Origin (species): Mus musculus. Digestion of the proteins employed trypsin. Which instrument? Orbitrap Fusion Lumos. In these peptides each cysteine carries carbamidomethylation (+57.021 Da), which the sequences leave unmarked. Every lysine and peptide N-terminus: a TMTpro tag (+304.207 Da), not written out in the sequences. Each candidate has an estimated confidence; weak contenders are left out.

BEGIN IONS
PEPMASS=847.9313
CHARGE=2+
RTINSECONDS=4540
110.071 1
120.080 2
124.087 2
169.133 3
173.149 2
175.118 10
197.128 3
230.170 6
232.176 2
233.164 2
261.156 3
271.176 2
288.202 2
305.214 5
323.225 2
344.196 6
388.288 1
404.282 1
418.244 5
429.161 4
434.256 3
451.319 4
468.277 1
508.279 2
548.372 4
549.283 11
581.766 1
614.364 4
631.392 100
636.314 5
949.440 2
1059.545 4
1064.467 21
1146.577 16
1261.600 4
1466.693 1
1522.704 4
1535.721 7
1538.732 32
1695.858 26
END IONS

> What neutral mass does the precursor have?
By the relation M = (m/z − 1.00728) × 2, M is 1693.848 Da.

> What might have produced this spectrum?
EDSPSEDPVFLR (prob. 0.99)

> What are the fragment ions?
m/z 120.080: immonium F
m/z 169.133: PV-CO internal
m/z 175.118: y1
m/z 197.128: PV internal
m/z 271.176: y2-NH3
m/z 288.202: y2
m/z 305.214: intact tag
m/z 344.196: PVF internal
m/z 418.244: y3-NH3
m/z 429.161: PSED internal
m/z 434.256: b1
m/z 549.283: b2
m/z 614.364: y5-NH3
m/z 631.392: y5
m/z 636.314: b3
m/z 949.440: b6
m/z 1059.545: y9
m/z 1064.467: b7
m/z 1146.577: y10
m/z 1261.600: y11